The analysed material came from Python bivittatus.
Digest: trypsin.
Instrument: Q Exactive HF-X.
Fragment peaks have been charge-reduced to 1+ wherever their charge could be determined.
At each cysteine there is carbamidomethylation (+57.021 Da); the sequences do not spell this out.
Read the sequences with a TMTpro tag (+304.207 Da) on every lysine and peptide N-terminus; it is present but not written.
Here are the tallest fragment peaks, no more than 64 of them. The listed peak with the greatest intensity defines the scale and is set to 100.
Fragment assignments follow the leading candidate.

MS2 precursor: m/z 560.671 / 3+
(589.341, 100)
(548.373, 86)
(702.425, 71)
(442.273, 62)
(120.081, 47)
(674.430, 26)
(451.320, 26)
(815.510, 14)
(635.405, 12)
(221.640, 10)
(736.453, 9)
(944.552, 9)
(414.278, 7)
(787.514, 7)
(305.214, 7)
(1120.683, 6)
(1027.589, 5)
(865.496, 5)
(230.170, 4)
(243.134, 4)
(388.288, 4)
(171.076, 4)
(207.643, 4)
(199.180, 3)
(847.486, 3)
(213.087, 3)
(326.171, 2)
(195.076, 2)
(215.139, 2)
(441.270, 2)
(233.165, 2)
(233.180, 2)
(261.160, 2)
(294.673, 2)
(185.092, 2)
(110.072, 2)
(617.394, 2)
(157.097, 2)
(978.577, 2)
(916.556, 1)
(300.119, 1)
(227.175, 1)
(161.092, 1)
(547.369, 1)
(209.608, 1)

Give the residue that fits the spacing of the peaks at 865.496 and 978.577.
Gap: 113.081 | Match: leucine or isoleucine (L/I) | Residue mass: 113.084

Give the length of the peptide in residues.
9 residues long.

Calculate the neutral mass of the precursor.
1678.991 Da = 3 × (m/z − 1.00728).

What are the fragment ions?
  451.320 y(1) +K
  548.373 y(2) +P
  635.405 y(3) +S
  736.453 y(4) +T
  865.496 y(5) +E
  978.577 y(6) +I
  442.273 b(1) +H
  221.640 b(1)^2+
  589.341 b(2) +F
  702.425 b(3) +L
  815.510 b(4) +I
  944.552 b(5) +E
  617.394 y(3)-18
  847.486 y(5)-18
  1027.589 b(6)-18
  414.278 a(1)
  674.430 a(3)
  787.514 a(4)
  916.556 a(5)
  157.097 int(SP-28)
  185.092 int(SP)
  199.180 int(LI-28)
  215.139 int(IE-28)
  227.175 int(LI)
  233.165 int(FL-28)
  243.134 int(IE)
  261.160 int(FL)
  110.072 imm. H
  120.081 imm. F
  305.214 tag ion

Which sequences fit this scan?
HFLIETSPK
Confidence in the match: 0.99